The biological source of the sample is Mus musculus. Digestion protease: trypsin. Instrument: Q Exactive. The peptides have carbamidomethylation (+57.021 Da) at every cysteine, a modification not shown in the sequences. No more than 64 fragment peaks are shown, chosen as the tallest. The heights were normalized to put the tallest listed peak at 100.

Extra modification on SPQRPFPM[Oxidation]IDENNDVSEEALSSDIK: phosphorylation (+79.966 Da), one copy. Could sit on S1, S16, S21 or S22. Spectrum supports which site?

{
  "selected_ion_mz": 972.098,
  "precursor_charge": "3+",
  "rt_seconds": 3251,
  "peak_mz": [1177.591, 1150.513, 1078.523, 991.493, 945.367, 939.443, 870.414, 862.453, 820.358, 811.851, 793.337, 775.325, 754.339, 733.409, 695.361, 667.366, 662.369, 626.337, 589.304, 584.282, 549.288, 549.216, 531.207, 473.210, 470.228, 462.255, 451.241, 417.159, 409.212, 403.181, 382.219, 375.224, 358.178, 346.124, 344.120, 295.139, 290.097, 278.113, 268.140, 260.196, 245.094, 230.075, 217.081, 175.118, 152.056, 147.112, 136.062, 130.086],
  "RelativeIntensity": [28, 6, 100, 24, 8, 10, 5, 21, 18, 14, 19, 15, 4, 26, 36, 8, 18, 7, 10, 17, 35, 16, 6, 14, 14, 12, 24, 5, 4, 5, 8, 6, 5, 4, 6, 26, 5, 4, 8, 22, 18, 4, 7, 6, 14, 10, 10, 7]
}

With the modification at S1, the peptide reads S[Phospho]PQRPFPM[Oxidation]IDENNDVSEEALSSDIK. Ion evidence (b6 at 793.337, y10 at 1078.523 and y11 at 1177.591) fits S1, not S16. Ion(s) y7 at 733.409, y10 at 1078.523 and y11 at 1177.591: match for S1, no match for S21. The fragment evidence, y7 at 733.409, y10 at 1078.523 and y11 at 1177.591, agrees with S1 but not with S22.

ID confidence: 99%
Matched peaks: 130.086 y1-NH3, 147.112 y1, 217.081 internal-SE, 230.075 internal-ND, 245.094 internal-PM[Oxidation], 260.196 y2, 290.097 internal-SSD, 295.139 b3-H3PO4, 344.120 internal-NND, 346.124 internal-SEE, 358.178 internal-PM[Oxidation]I, 375.224 y3, 382.219 internal-PQR, 403.181 internal-LSSD, 417.159 internal-SEEA, 451.241 b4-H3PO4, 462.255 y4, 470.228 b8-H3PO4++, 473.210 internal-PM[Oxidation]ID, 531.207 b4-H2O, 549.216 b4, 549.288 y5, 584.282 b10-H3PO4++, 589.304 y11++, 626.337 internal-PQRPF, 662.369 y6, 695.361 b6-H3PO4, 733.409 y7, 775.325 b6-H2O, 793.337 b6, 820.358 b14-H3PO4++, 862.453 y8, 939.443 y17++, 991.493 y9, 1078.523 y10, 1150.513 b9, 1177.591 y11